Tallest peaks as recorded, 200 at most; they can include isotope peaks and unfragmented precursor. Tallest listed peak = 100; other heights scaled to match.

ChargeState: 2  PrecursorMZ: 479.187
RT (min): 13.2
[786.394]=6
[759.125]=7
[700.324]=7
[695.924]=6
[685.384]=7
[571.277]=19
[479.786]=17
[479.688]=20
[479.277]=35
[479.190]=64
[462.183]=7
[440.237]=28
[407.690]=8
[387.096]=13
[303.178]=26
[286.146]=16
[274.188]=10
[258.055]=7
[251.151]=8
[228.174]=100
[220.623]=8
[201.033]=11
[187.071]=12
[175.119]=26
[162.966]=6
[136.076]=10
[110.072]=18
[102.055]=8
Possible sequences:
1. C[+39.9949]GGEMHQR (0.90)
Modifications: cyclised carbamidomethylation on C1; Backbone bonds with an ion: 7 of 7; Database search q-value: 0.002; Protein: Prominin 1 (PROM1, A0A9L0TQC0); Position in protein: 130-137; Stretches of unproven order: none
Interpreted peaks:
y1+ +R	175.12
y2+ +Q	303.18
y3+ +H	440.24
y4+ +M	571.28
y4++	286.15
y5+ +E	700.32
y7++ +GG	407.69
b2+ +C[+39.9949]G	201.03
b3+ +G	258.06
b4+ +E	387.10
precursor++	479.19
int. GE	187.07
imm(E)	102.06
imm(H)	110.07
precursor++ M+1	479.69

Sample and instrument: The sample was taken from Equus caballus. Ejaculates separated into seminal plasma and sperm pellet; proteins digested and analysed by Vanquish nanoLC with Orbitrap Exploris 240 in DDA mode; Sequest HT search against horse UniProt proteome, 1% FDR. Sample details: material: spermatozoa (semen pellet). Peptides were produced with trypsin as the protease. These are HCD spectra.